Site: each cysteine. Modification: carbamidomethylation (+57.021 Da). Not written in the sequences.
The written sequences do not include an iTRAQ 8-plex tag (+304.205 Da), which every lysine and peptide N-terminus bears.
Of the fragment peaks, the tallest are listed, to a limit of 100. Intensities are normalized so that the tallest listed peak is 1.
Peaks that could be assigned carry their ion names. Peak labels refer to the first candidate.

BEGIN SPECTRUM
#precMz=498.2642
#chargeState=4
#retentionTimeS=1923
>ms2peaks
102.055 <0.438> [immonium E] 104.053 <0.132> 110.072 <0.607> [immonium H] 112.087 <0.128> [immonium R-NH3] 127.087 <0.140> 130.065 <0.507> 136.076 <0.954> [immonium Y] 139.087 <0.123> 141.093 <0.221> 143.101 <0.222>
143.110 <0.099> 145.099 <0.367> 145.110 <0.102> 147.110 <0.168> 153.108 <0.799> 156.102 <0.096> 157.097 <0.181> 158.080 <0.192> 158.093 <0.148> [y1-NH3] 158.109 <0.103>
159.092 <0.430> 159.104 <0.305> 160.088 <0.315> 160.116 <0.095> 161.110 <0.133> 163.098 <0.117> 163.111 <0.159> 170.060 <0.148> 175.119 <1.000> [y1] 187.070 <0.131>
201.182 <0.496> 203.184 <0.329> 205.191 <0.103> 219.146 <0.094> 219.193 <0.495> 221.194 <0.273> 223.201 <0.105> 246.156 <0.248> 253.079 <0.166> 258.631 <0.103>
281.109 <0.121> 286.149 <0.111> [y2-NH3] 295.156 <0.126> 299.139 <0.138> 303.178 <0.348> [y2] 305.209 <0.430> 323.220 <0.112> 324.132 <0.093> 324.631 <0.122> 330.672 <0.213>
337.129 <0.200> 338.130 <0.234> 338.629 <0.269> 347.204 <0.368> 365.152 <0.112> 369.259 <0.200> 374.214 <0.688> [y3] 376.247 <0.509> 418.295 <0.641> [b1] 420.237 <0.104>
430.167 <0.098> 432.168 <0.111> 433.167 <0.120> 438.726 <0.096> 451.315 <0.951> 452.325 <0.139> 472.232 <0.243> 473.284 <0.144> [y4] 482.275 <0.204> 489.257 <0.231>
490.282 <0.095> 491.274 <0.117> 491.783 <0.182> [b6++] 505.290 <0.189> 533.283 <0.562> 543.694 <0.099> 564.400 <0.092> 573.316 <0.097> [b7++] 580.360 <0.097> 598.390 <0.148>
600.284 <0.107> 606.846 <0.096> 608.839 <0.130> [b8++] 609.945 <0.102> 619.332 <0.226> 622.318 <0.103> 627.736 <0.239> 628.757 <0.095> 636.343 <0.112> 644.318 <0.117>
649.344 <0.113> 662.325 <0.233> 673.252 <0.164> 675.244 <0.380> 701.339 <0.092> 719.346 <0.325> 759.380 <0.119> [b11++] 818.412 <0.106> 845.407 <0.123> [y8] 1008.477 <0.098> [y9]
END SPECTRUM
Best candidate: LIEGQHYAADDVAQR
Confidence: 0.99
Could also be: none
Chemical formula: C79[13C]7H136N25[15N]O28
Monoisotopic mass: 1989.0223 Da
Intensity explained: 26%
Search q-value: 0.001
Protein: Spectrin alpha chain (C7M84_018870, A0A3R7LUE4)
Precursor neutral mass: 1989.028 Da

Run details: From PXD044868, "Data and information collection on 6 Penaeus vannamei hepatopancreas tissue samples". Species: Penaeus vannamei. Recorded for this sample: material: hepatopancreas; treatment: white spot syndrome virus infection; time: 12 h post infection. Protein cleavage by trypsin. These spectra were measured on Q Exactive HF.